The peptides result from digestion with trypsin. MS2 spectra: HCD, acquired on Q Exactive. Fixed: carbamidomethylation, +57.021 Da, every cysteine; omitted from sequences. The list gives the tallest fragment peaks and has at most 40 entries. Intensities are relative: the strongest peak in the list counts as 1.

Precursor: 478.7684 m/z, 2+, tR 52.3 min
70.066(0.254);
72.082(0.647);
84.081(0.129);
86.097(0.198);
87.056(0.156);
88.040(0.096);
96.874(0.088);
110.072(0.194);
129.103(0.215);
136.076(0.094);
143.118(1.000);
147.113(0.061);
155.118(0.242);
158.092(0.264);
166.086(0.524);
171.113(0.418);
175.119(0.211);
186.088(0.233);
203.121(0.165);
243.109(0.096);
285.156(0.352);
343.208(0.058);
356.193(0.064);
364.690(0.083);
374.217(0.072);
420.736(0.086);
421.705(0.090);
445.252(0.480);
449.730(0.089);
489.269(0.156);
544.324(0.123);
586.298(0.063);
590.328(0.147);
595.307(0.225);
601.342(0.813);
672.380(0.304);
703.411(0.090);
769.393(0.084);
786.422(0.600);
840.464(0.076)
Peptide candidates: {"AVNAGVAQAR": 0.99}
Mods: none | Theoretical neutral mass: 955.5199 Da | Mass error: +2.4 ppm | Matched intensity: 63% | Bond coverage: 7 of 9 | Measured neutral mass: 955.522 Da | Order not shown by the fragments: A1-V2, Q8-A9
Peak identities:
  175.119 y1 +R
  374.217 y3 +QA
  445.252 y4 +A
  544.324 y5 +V
  601.342 y6 +G
  672.380 y7 +A
  786.422 y8 +N
  171.113 b2 +AV
  285.156 b3 +N
  356.193 b4 +A
  158.092 y1-NH3
  769.393 y8-NH3
  143.118 a2
  186.088 int NA
  243.109 int NAG
  72.082 immonium V
  87.056 immonium N